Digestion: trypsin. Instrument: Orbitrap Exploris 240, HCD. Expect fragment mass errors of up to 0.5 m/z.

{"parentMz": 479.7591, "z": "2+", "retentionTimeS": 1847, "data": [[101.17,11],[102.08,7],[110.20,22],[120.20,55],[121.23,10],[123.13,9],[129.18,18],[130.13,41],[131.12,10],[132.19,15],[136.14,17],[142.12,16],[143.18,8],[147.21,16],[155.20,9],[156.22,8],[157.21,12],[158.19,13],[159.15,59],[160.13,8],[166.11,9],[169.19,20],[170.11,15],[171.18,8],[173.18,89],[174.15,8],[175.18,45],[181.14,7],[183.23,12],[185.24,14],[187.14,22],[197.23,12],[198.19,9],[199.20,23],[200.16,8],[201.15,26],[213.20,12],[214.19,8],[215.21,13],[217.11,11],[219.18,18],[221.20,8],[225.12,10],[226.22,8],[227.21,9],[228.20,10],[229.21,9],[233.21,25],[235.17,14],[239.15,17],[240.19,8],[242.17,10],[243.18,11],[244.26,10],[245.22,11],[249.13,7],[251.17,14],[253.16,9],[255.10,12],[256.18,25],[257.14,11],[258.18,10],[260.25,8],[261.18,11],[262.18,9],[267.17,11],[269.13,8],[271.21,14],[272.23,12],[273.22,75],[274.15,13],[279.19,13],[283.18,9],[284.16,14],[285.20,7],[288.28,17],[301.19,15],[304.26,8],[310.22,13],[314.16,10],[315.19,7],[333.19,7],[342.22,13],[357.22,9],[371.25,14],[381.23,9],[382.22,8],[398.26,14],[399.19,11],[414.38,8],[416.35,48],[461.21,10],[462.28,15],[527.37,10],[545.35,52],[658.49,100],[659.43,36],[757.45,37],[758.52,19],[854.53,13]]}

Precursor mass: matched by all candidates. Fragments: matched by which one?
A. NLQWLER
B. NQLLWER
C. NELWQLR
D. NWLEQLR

Answer: D, NWLEQLR.

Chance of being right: 99%
Fragment ions: {"y5": 658.49, "a2": 273.22, "immonium W": 159.15, "y4": 545.35, "y3": 416.35, "y1": 175.18, "y5 M+1": 659.43, "y2": 288.28, "b2": 301.19, "y3-H2O": 398.26, "y2-NH3": 271.21, "b2-NH3": 284.16, "y1-NH3": 158.19, "y1-H2O": 157.21, "y4-H2O": 527.37, "b2-H2O": 283.18}